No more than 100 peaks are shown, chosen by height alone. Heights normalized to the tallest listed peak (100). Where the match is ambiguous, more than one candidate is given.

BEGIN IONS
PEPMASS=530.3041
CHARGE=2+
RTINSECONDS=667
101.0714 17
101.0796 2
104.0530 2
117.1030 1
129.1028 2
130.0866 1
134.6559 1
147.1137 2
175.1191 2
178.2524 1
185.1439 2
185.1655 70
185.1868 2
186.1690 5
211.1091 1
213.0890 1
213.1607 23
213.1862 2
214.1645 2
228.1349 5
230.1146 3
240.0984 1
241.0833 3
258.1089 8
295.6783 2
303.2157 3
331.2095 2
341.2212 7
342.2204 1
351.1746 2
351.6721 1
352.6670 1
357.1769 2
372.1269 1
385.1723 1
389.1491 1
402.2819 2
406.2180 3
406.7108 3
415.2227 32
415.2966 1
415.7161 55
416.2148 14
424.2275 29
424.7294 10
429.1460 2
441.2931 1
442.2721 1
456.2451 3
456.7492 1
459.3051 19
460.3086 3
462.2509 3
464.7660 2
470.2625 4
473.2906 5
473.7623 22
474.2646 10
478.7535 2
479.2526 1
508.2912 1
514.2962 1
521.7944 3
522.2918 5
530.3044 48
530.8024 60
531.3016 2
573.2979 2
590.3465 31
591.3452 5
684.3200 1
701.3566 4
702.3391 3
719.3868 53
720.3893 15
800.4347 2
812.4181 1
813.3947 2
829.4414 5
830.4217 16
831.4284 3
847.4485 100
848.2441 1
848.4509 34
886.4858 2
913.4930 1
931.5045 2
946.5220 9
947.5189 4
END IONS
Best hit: LVQEMGVRK
Confidence: very strong
Alternative assignments: none in contention
Elemental formula: C45H82N14O13S
Theoretical neutral mass: 1058.5906 Da
Intensity explained: 90%
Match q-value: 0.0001
Protein: L-lactate dehydrogenase complex protein LldG (SAMN02745219_00335, A0A1M6B7G7)
Residues: 49-57
Residues the ladder does not order: none
Interpreted peaks:
  147.1137 y1
  303.2157 y2
  402.2819 y3
  459.3051 y4
  590.3465 y5
  295.6783 y5++
  719.3868 y6
  847.4485 y7
  424.2275 y7++
  946.5220 y8
  473.7623 y8++
  213.1607 b2
  341.2212 b3
  470.2625 b4
  913.4930 b8
  129.1028 y1-H2O
  130.0866 y1-NH3
  441.2931 y4-H2O
  442.2721 y4-NH3
  829.4414 y7-H2O
  830.4217 y7-NH3
  415.2227 y7-H2O++
  415.7161 y7-NH3++
  185.1655 a2
  521.7944 parent-NH3++
  530.3044 parent++
  228.1349 internal-VQ
  230.1146 internal-QE-CO
  240.0984 internal-QE-H2O
  258.1089 internal-QE
  357.1769 internal-VQE
  389.1491 internal-QEM
  101.0714 immonium Q
  104.0530 immonium M
  186.1690 a2 iso1
  214.1645 b2 iso1
  416.2148 y7-NH3++ iso1
  424.7294 y7++ iso1
  460.3086 y4 iso1
  474.2646 y8++ iso1
  530.8024 parent++ iso1
  531.3016 parent++ iso2
  591.3452 y5 iso1
  720.3893 y6 iso1
  831.4284 y7-NH3 iso1
  848.4509 y7 iso1
  947.5189 y8 iso1

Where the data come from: The sample is from Desulfofundulus sp. TPOSR. Sample conditions: strain: TPOSR (DSM 110707); genome: GCF_011393055.1; material: cells; treatment: lactate (20 mM) as electron donor; time: mid-exponential phase. Proteolysis was carried out with trypsin. Data were collected with HCD fragmentation on Orbitrap Exploris 480.